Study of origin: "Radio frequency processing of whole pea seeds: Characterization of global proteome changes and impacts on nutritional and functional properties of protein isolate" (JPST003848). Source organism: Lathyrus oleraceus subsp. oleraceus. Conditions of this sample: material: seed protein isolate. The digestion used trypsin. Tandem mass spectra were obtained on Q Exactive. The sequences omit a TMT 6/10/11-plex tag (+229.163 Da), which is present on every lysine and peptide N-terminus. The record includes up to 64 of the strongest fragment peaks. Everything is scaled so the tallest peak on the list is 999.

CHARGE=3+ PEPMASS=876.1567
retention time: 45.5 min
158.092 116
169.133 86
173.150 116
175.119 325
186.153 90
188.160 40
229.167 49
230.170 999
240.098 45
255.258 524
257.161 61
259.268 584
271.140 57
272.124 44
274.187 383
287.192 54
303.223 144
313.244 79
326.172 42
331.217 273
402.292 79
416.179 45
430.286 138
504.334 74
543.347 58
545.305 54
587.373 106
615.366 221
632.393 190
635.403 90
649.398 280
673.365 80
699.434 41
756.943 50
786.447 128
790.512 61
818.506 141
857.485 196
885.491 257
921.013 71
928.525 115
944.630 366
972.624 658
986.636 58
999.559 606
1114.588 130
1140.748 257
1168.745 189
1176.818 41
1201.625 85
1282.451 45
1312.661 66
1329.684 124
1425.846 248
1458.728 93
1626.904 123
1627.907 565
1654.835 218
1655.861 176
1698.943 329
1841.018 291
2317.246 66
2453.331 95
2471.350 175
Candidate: TVGQKPVEQSDAAAIQAAEVR (very strong, 99%)
Mods: only the fixed ones
Formula: C107[13C]8H194N30[15N]2O37
Precursor error: -0.3 ppm
Matched intensity: 73%
Cleavages seen: 16 of 20
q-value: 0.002
Source protein: SMP domain-containing protein (KIW84_065611, A0A9D4WDI4)
Location: 143-163
Neutral mass: 2625.448 Da
Peptide ends: one end was not made by the enzyme
Order taken from the database: G3-Q4, P6-V7, A17-E19
Explained peaks: 175.119 [y1 +R]; 274.187 [y2 +V]; 545.305 [y5 +AAE]; 673.365 [y6 +Q]; 786.447 [y7 +I]; 857.485 [y8 +A]; 928.525 [y9 +A]; 999.559 [y10 +A]; 1114.588 [y11 +D]; 1201.625 [y12 +S]; 1329.684 [y13 +Q]; 1458.728 [y14 +E]; 1654.835 [y16 +PV]; 331.217 [b1 +T]; 430.286 [b2 +V]; 615.366 [b4 +GQ]; 972.624 [b5 +K]; 1168.745 [b7 +PV]; 649.398 [b8++ +E]; 1425.846 [b9 +Q]; 756.943 [b10++ +S]; 1627.907 [b11 +D]; 1698.943 [b12 +A]; 885.491 [b13++ +A]; 1841.018 [b14 +A]; 921.013 [b14++]; 158.092 [y1-NH3]; 257.161 [y2-NH3]; 1312.661 [y13-NH3]; 303.223 [a1]; 402.292 [a2]; 587.373 [a4]; 944.630 [a5]; 1140.748 [a7]; 271.140 [int. QAA]; 272.124 [int. AAE]; 326.172 [int. PVE]; 543.347 [int. GQK]; 230.170 [whole tag]